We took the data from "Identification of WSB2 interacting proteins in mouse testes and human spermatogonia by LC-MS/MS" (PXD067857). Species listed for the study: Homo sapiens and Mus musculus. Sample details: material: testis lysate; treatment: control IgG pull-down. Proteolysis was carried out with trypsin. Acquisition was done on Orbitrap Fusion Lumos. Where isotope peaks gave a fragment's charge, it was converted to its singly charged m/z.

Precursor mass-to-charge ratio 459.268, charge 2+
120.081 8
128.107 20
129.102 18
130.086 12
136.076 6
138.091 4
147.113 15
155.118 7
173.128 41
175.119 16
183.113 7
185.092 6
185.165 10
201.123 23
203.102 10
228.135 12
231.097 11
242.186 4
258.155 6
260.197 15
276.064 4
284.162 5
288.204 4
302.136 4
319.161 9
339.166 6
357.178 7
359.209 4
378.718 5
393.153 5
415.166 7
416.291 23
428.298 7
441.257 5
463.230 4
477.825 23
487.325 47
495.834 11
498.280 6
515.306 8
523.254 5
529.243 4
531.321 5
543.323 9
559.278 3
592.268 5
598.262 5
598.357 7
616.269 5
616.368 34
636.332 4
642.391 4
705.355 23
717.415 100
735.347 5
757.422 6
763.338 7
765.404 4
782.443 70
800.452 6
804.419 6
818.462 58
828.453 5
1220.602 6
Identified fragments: 147.113 y1, 260.197 y2, 416.291 y3, 487.325 y4, 616.368 y5, 717.415 y6, 359.209 y6^2, 818.462 y7, 201.123 b2, 129.102 y1-H2O, 130.086 y1-NH3, 242.186 y2-H2O, 598.357 y5-H2O, 800.452 y7-H2O, 183.113 b2-H2O, 284.162 b3-H2O, 173.128 a2, 185.092 TT-H2O internal, 203.102 TT internal, 228.135 AK(+27.99) internal, 231.097 TE internal, 302.136 TEA internal, 339.166 EAK(+27.99)-H2O internal, 357.178 EAK(+27.99) internal
Top hit: VTTEAK(+27.99)LK
Match confidence: 0.90
Could also be: none in contention
PTMs: formylation on K6 | Formula: C40H72N10O14 | Theoretical neutral mass: 916.5229 Da | Cleavages seen: 7 of 7 | Observed mass: 916.521 Da | Order taken from the database: none